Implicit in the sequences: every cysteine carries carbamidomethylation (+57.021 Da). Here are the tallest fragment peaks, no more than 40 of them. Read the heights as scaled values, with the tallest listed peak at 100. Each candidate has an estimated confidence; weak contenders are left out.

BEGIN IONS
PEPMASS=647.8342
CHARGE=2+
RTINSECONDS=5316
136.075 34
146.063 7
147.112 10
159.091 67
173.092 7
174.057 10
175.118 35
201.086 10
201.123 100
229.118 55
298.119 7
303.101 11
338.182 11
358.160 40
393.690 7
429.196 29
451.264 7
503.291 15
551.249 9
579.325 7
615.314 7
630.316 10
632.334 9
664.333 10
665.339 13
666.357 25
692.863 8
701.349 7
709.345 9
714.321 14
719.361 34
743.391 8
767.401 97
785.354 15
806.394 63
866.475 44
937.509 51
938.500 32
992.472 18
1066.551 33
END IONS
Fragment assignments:
- y1 +R, 175.118
- y2 +Y, 338.182
- y3 +L, 451.264
- y4 +Q, 579.325
- y5 +S, 666.357
- y6 +T, 767.401
- y7 +V, 866.475
- y8 +A, 937.509
- y9 +E, 1066.551
- b2 +DL, 229.118
- b3 +E, 358.160
- b4 +A, 429.196
- a2, 201.123
- EA-CO internal, 173.092
- EA internal, 201.086
- Y immonium, 136.075
Interpretation: DLEAVTSQLYR
ID confidence: 0.99
Formula: C56H91N15O20 | Theoretical neutral mass: 1293.6565 Da | Precursor error: -2.0 ppm | Explained intensity: 59% | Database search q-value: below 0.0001

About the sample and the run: The sample was taken from Cricetulus griseus. Sample details: strain: CHO-K1 (monoclonal antibody producing); material: cells; medium: SFM-II; treatment: temperature shift to 31 °C. For digestion, trypsin was used. Tandem mass spectra were obtained on Orbitrap Eclipse by means of HCD fragmentation.